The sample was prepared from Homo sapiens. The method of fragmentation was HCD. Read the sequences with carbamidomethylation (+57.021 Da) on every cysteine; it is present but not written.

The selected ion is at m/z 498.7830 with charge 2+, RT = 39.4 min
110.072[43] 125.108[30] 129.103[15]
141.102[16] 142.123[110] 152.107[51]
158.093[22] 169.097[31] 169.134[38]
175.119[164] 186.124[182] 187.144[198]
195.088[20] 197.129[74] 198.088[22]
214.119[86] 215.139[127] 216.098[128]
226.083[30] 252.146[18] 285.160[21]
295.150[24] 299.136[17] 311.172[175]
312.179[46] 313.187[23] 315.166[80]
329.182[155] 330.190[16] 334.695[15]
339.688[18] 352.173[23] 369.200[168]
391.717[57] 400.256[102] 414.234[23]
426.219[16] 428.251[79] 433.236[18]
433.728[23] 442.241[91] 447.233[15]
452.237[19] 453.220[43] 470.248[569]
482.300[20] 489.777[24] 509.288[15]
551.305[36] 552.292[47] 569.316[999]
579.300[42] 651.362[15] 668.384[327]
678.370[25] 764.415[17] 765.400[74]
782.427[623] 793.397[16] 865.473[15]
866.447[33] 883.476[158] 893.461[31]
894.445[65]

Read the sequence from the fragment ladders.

The precursor sits at m/z 498.7830 with charge 2+, so the neutral mass is 995.551 Da.

y ions read from the C-terminal end; the starting point is water plus a proton (19.018):
y1 175.119: +156.101 = R
y2 312.179: +137.060 = H
y3 369.200: +57.021 = G
y4 470.248: +101.048 = T
y5 569.316: +99.068 = V
y6 668.384: +99.068 = V
y7 782.427: +114.043 = N
y8 883.476: +101.049 = T
Mass difference, last y ion to MH+: 113.08 = L/I

For the b series, read from the N-terminus and start from a proton (1.007):
b2 215.139: +214.132 = possibly L/I + T (order not shown)
b3 329.182: +114.043 = N
b4 428.251: +99.069 = V

LTNVVTGHR, calculated mass 995.551 Da, is the peptide that was matched. The masses do not tell L from I, so that choice is not read from the ladders.

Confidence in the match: very strong, 99%
Annotation: y1 (175.12), y2 (312.18), y3 (369.20), y4 (470.25), y5 (569.32), y5²⁺ (285.16), y6 (668.38), y6²⁺ (334.70), y7 (782.43), y7²⁺ (391.72), y8 (883.48), y8²⁺ (442.24), b2 (215.14), b3 (329.18), b4 (428.25), y1-NH3 (158.09), y2-NH3 (295.15), y3-NH3 (352.17), y4-H2O (452.24), y4-NH3 (453.22), y5-H2O (551.31), y5-NH3 (552.29), y6-NH3 (651.36), y7-H2O (764.42), y7-NH3 (765.40), y8-H2O (865.47), y8-NH3 (866.45), y8-H2O²⁺ (433.24), y8-NH3²⁺ (433.73), b2-H2O (197.13), b3-H2O (311.17), a2 (187.14), a4 (400.26), precursor-H2O²⁺ (489.78), internal-NV-CO (186.12), internal-GH (195.09), internal-TN-H2O (198.09), internal-NV (214.12), internal-TN (216.10), internal-NVV (313.19), internal-TNV (315.17), internal-TNVV (414.23), immonium H (110.07)